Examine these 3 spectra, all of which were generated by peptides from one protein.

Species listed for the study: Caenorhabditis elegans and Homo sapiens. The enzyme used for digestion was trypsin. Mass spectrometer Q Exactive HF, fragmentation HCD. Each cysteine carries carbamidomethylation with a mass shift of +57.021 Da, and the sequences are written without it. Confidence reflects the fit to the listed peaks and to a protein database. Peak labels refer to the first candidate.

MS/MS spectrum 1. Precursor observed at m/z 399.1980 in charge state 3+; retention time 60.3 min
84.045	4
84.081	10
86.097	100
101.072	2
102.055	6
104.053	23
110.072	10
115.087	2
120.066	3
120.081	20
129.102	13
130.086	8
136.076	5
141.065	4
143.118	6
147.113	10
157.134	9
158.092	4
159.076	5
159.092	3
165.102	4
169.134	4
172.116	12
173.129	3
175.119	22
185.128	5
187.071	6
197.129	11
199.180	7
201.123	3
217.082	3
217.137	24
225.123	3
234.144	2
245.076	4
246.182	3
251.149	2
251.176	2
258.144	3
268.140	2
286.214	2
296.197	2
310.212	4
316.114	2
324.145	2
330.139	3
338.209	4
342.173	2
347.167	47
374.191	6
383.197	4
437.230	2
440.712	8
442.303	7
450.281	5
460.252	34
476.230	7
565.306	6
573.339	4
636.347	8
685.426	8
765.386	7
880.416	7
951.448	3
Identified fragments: 147.113 y1 +K | 450.281 y3 +RF | 565.306 y4 +D | 636.347 y5 +A | 765.386 y6 +E | 383.197 y6^2 | 880.416 y7 +D | 440.712 y7^2 | 951.448 y8 +A | 476.230 y8^2 | 129.102 y1-H2O | 130.086 y1-NH3 | 374.191 y6-H2O^2 | 217.137 a2 | 157.134 int. LA-CO | 159.076 int. AD-CO | 185.128 int. LA | 187.071 int. AD | 217.082 int. DE-CO | 245.076 int. DE | 316.114 int. ADE | 84.045 Imm-E-H2O | 84.081 Imm-K-NH3 | 86.097 Imm-L/I | 102.055 Imm-E | 104.053 Imm-M | 120.081 Imm-F
Top candidate: MLADEADRFK
Confidence: 99%
Competing matches: n/a

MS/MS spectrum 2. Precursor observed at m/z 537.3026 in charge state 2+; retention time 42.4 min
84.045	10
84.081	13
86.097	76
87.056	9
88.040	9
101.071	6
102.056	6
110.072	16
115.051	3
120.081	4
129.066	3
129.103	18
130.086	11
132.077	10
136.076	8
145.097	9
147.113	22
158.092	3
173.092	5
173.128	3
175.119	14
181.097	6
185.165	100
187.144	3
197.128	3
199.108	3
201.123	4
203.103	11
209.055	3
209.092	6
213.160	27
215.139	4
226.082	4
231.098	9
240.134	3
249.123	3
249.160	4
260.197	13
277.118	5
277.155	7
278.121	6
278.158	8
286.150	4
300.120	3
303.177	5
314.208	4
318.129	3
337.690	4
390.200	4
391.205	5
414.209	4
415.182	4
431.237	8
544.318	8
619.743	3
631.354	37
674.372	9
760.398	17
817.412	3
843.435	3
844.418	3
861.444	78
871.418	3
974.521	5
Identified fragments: 175.119 y1 +R | 303.177 y2 +Q | 431.237 y3 +Q | 544.318 y4 +I | 631.354 y5 +S | 760.398 y6 +E | 861.444 y7 +T | 974.521 y8 +I | 213.160 b2 +VI | 314.208 b3 +T | 158.092 y1-NH3 | 286.150 y2-NH3 | 414.209 y3-NH3 | 843.435 y7-H2O | 844.418 y7-NH3 | 185.165 a2 | 173.128 int. SI-CO | 187.144 int. IT-CO | 197.128 int. IT-H2O | 201.123 int. SI | 203.103 int. TE-CO | 215.139 int. IT | 231.098 int. TE | 300.120 int. TES-H2O | 318.129 int. TES | 84.045 Imm-E-H2O | 86.097 Imm-L/I | 101.071 Imm-Q | 102.056 Imm-E
Top candidate: VITESIQQR
Confidence: 99%
Competing matches: n/a

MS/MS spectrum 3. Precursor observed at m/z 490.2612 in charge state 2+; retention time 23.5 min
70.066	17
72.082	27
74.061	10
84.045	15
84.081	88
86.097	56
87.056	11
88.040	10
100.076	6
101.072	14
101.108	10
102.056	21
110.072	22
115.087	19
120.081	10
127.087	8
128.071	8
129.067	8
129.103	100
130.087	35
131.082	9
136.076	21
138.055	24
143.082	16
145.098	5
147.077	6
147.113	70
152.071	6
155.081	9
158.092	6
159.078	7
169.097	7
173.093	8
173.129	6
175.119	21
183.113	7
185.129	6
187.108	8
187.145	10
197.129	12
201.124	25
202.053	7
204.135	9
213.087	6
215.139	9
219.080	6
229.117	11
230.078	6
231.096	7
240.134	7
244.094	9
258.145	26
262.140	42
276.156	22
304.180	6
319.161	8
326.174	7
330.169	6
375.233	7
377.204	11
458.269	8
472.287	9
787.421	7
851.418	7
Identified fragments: 147.113 y1 +K | 262.140 y2 +D | 851.418 y7 | 458.269 b4 | 129.103 y1-H2O | 130.087 y1-NH3 | 787.421 y7-CH4SO | 101.108 a1 | 72.082 Imm-V | 74.061 Imm-T | 84.045 Imm-E-H2O | 84.081 Imm-K-NH3 | 86.097 Imm-L/I | 88.040 Imm-D | 102.056 Imm-E
Top candidate: KTEVLM[Oxidation]DK
Confidence: 98%
Competing matches: n/a

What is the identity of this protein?
Protein containing ALS2cr12 (ALS2CR12) signature (B0507.8, Q22882, Caenorhabditis elegans).

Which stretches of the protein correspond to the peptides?
MLADEADRFK (49-58), KTEVLMDK (159-166), VITESIQQR (367-375).

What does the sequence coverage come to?
The sequence coverage is 27 of 396 residues, equal to 7%.